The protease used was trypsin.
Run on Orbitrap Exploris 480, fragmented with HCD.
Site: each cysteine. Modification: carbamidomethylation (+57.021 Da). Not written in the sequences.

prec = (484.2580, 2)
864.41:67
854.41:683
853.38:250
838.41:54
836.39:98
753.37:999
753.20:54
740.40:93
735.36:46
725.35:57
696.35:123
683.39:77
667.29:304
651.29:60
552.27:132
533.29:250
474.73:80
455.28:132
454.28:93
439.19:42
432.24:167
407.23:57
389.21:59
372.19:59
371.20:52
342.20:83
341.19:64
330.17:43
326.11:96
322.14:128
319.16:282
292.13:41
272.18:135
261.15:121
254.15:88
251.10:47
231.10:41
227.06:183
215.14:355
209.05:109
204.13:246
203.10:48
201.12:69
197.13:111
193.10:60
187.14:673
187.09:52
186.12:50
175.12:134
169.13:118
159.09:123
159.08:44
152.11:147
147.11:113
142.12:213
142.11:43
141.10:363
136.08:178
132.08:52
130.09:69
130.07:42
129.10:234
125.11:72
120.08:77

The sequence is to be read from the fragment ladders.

The uncharged mass of the precursor at m/z 484.2580 (2+) is 966.501 Da.

y ladder as read from the C-terminus, with water plus a proton (19.018) as the base:
y1 147.11: +128.09 = K
y2 204.13: +57.02 = G
y3 319.16: +115.03 = D
y4 432.24: +113.08 = L/I
y5 533.29: +101.05 = T
y6 696.35: +163.06 = Y
y7 753.37: +57.02 = G
y8 854.41: +101.04 = T
MH+ exceeds the last y ion by 113.10, corresponding to L/I

The match is the peptide LTGYTIDGK. Its calculated mass is 966.502 Da. Note that the steps do not separate L from I.

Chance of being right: 0.99
Peak labels: [(129.10, "y1-H2O"), (130.09, "y1-NH3"), (136.08, "imm. Y"), (147.11, "y1"), (159.08, "internal TG"), (186.12, "y2-H2O"), (187.14, "a2"), (197.13, "b2-H2O"), (204.13, "y2"), (215.14, "b2"), (254.15, "b3-H2O"), (319.16, "y3"), (322.14, "internal TGY"), (330.17, "internal TID"), (432.24, "y4"), (533.29, "y5"), (696.35, "y6"), (735.36, "y7-H2O"), (753.37, "y7"), (854.41, "y8")]